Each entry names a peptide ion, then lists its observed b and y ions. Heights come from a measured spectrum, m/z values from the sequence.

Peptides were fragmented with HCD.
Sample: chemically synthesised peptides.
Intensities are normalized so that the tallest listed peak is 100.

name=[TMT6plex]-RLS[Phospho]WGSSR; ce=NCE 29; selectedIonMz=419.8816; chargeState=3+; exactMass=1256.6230
175.119  21.0 = y(1)
193.639  29.0 = b(1)^2
250.181  8.0 = b(2)^2
262.151  7.0 = y(2)
296.646  2.0 = y(5)^2
333.681  16.0 = b(3)^2
349.183  23.0 = y(3)
386.271  6.0 = b(1)
406.204  100.0 = y(4)
455.231  5.0 = b(5)^2
499.355  10.0 = b(2)
542.263  3.0 = b(7)^2
592.284  60.0 = y(5)
//

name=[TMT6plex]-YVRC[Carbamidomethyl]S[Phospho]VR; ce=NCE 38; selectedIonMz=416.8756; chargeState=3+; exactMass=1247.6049
175.119  100.0 = y(1)
274.187  36.0 = y(2)
324.705  49.0 = b(3)^2
393.234  97.0 = b(1)
404.720  13.0 = b(4)^2
492.302  42.0 = b(2)
//

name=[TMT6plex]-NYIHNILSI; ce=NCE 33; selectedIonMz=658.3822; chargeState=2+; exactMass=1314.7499
110.071  3.0 = H immonium
219.134  2.0 = y(2)
379.213  23.0 = b(4)^2
436.235  100.0 = b(5)^2
492.777  42.0 = b(6)^2
507.276  3.0 = b(2)
549.319  8.0 = b(7)^2
592.835  3.0 = b(8)^2
620.361  9.0 = b(3)
757.419  4.0 = b(4)
871.462  2.0 = b(5)
//

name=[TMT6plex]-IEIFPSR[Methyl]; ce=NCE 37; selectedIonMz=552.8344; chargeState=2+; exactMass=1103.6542
189.135  100.0 = y(1)
276.167  2.0 = y(2)
343.254  43.0 = b(1)
373.219  21.0 = y(3)
472.297  80.0 = b(2)
520.288  23.0 = y(4)
585.381  90.0 = b(3)
633.372  38.0 = y(5)
732.449  95.0 = b(4)
762.414  54.0 = y(6)
829.502  5.0 = b(5)
916.534  20.0 = b(6)
//

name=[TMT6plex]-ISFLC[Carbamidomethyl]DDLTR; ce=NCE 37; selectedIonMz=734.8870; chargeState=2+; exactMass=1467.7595
175.119  60.0 = y(1)
276.167  12.0 = y(2)
343.254  49.0 = b(1)
389.251  100.0 = y(3)
430.286  31.0 = b(2)
504.278  77.0 = y(4)
577.355  43.0 = b(3)
619.305  7.0 = y(5)
690.439  44.0 = b(4)
779.335  12.0 = y(6)
850.469  9.0 = b(5)
892.419  13.0 = y(7)
965.496  31.0 = b(6)
1039.488  14.0 = y(8)
1080.523  77.0 = b(7)
1126.520  60.0 = y(9)
1193.607  9.0 = b(8)
1294.655  11.0 = b(9)
//